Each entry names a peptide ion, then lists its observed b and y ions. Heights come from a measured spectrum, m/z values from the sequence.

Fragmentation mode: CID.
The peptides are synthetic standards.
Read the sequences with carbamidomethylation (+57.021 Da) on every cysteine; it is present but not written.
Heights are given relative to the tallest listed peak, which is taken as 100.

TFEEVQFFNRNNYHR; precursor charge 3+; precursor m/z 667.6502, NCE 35
249.12 6 b2+
378.17 2 b3+
430.22 1 y6++
487.24 6 y7++
507.21 2 b4+
560.77 6 y8++
606.28 2 b5+
634.31 16 y9++
649.81 6 b10++
698.34 20 y10++
747.87 14 y11++
812.39 25 y12++
845.39 1 b13++
876.91 100 y13++
913.92 2 b14++
950.45 2 y14++

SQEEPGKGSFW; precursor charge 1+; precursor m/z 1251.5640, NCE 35
624.31 7 y5+
681.34 4 y6+
756.35 2 b7+
778.39 100 y7+
813.37 7 b8+
900.41 8 b9+
907.43 6 y8+
1036.47 7 y9+
1047.47 16 b10+

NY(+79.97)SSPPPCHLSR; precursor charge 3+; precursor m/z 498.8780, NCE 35
175.12 2 y1+
256.65 3 y4++
262.15 3 y2+
358.08 30 b2+
375.24 3 y3+
385.19 5 y6++
433.72 19 y7++
445.11 7 b3+
482.25 100 y8++
512.29 4 y4+
525.76 18 y9++
532.14 6 b4+
560.70 10 b9++
569.28 43 y10++
617.24 2 b10++
629.20 2 b5+
660.76 1 b11++
672.32 3 y5+
690.79 20 y11++
726.25 1 b6+
769.38 7 y6+
823.30 1 b7+
866.43 4 y7+

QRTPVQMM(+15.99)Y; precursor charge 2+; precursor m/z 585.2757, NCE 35
182.08 5 y1+
285.17 13 b2+
329.12 29 y2+
355.70 1 b6++
386.21 13 b3+
421.22 15 b7++
460.16 38 y3+
483.27 4 b4+
494.74 100 b8++
521.25 2 y8++
588.22 2 y4+
687.28 2 y5+
710.39 44 b6+
784.34 17 y6+
841.43 30 b7+
885.38 17 y7+
988.47 5 b8+

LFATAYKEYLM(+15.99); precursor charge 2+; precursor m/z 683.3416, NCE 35
261.16 18 b2+
279.14 15 y2+
332.20 12 b3+
431.70 1 y6++
433.24 11 b4+
442.20 7 y3+
467.22 1 y7++
504.28 29 b5+
517.75 1 y8++
544.28 13 b9++
553.27 12 y9++
571.24 7 y4+
600.82 5 b10++
626.80 7 y10++
667.34 13 b6+
699.34 34 y5+
795.44 6 b7+
862.40 100 y6+
924.48 9 b8+
933.44 38 y7+
1034.49 38 y8+
1087.55 31 b9+
1105.52 45 y9+
1200.63 65 b10+

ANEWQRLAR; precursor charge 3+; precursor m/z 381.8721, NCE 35
175.12 2 y1+
186.09 15 b2+
246.16 5 y2+
258.17 22 y4++
315.13 7 b3+
322.20 53 y5++
359.24 11 y3+
415.24 51 y6++
479.76 100 y7++
485.25 4 b8++
501.21 2 b4+
515.34 3 y4+
536.79 41 y8++

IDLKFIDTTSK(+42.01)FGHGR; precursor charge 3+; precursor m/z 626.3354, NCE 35
229.12 4 b2+
232.14 4 y2+
287.15 3 y5++
342.20 3 b3+
369.20 6 y3+
372.20 4 y6++
415.72 8 y7++
426.22 22 y4+
466.24 4 y8++
470.30 3 b4+
516.76 28 y9++
573.29 29 y5+
574.28 23 y10++
617.37 15 b5+
630.82 4 y11++
704.35 100 y12++
730.45 4 b6+
743.39 8 y6+
768.40 28 y13++
823.43 5 b14++
824.94 14 y14++
830.43 12 y7+
845.48 13 b7+
851.94 1 b15++
882.46 9 y15++
931.47 3 y8+
946.52 3 b8+
1032.52 1 y9+
1047.57 3 b9+
1134.60 3 b10+
1147.55 1 y10+
1304.71 1 b11+

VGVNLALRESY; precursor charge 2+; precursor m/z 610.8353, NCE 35
182.08 5 y1+
256.17 4 b3+
269.11 14 y2+
334.17 1 y5++
369.69 2 y6++
370.21 8 b4+
398.16 7 y3+
412.26 6 b8++
426.23 3 y7++
476.78 12 b9++
483.29 21 b5+
520.30 45 b10++
532.79 13 y9++
554.26 89 y4+
561.30 6 y10++
667.34 72 y5+
738.38 100 y6+
823.51 33 b8+
851.46 26 y7+
952.56 35 b9+
965.51 39 y8+
1039.59 15 b10+
1064.57 4 y9+
1121.59 7 y10+

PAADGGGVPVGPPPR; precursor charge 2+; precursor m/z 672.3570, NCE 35
240.13 4 b3+
272.17 1 y2+
355.16 21 b4+
369.22 2 y3+
412.18 4 b5+
466.28 8 y4+
466.77 2 y10++
469.20 1 b6+
523.30 16 y5+
526.23 4 b7+
552.79 2 y12++
588.31 10 y13++
622.37 2 y6+
623.83 3 y14++
625.29 36 b8+
719.42 100 y7+
722.35 2 b9+
818.49 6 y8+
821.42 9 b10+
875.51 7 y9+
878.44 4 b11+
932.53 11 y10+
975.49 2 b12+
989.55 35 y11+
1072.54 2 b13+
1104.58 18 y12+
1175.62 9 y13+
1246.65 2 y14+

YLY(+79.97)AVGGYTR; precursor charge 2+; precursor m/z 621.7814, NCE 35
276.17 5 y2+
277.15 14 b2+
439.23 6 y3+
483.71 1 y8++
496.25 21 y4+
520.18 36 b3+
540.25 14 y9++
553.27 100 y5+
591.22 35 b4+
652.34 28 y6+
690.29 40 b5+
723.38 33 y7+
747.31 12 b6+
804.33 3 b7+
966.41 92 y8+
967.40 26 b8+
1068.44 3 b9+
1079.49 2 y9+

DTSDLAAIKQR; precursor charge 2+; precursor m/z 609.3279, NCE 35
175.12 2 y1+
217.08 9 b2+
303.18 20 y2+
304.11 7 b3+
308.20 3 y5++
343.72 7 y6++
400.26 36 y7++
419.14 21 b4+
431.27 59 y3+
457.77 17 y8++
501.29 54 y9++
532.22 14 b5+
544.36 45 y4+
551.81 98 y10++
615.39 64 y5+
674.30 20 b7+
686.43 100 y6+
787.38 9 b8+
799.51 38 y7+
914.54 13 y8+
915.48 4 b9+
1001.57 14 y9+
1043.54 4 b10+

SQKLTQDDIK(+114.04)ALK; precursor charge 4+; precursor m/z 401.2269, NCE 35
130.60 13 y2++
147.11 27 y1+
166.12 2 y3++
172.60 2 b3++
216.10 26 b2+
229.14 10 b4++
260.20 31 y2+
267.83 2 y6+++
279.67 14 b5++
287.19 27 y4++
306.17 3 y7+++
331.23 68 y3+
343.70 66 b6++
344.19 51 b3+
382.54 100 y9+++
401.21 2 b7++
420.24 4 y10+++
424.56 36 b10+++
448.24 14 b11+++
457.28 32 b4+
458.72 86 b8++
462.94 87 y11+++
485.93 20 b12+++
505.62 18 y12+++
515.26 39 b9++
522.79 28 y8++
558.32 12 b5+
573.37 44 y4+
629.85 3 y10++
636.33 11 b10++
671.85 12 b11++
686.46 8 y5+
728.39 1 b12++
801.48 2 y6+
916.51 9 y7+
1029.52 1 b9+

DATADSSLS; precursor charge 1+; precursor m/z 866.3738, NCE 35
474.18 5 b5+
508.22 4 y5+
561.22 8 b6+
579.26 3 y6+
648.25 20 b7+
680.31 5 y7+
761.33 100 b8+